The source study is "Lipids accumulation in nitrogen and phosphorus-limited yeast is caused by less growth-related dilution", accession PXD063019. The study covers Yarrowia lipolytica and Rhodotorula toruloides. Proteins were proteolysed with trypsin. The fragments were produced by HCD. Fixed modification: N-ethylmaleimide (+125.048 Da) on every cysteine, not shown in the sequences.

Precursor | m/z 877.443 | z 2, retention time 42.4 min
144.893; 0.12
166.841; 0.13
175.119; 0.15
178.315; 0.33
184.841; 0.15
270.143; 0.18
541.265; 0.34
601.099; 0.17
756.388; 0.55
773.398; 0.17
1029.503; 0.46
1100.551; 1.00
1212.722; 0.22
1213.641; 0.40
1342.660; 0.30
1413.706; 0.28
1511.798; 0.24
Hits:
- APTAAEIAQQQQNDLR (99%)
Mods: none; Intensity explained: 63%; Bond coverage: 8 of 15; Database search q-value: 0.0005; Measured neutral mass: 1752.871 Da; Order not shown by the fragments: A1-T3, Q11-L15
Explained peaks: 175.119 y1 | 270.143 b3 | 541.265 b6 | 773.398 y6 | 1029.503 y8 | 1100.551 y9 | 1213.641 y10 | 1342.660 y11 | 1413.706 y12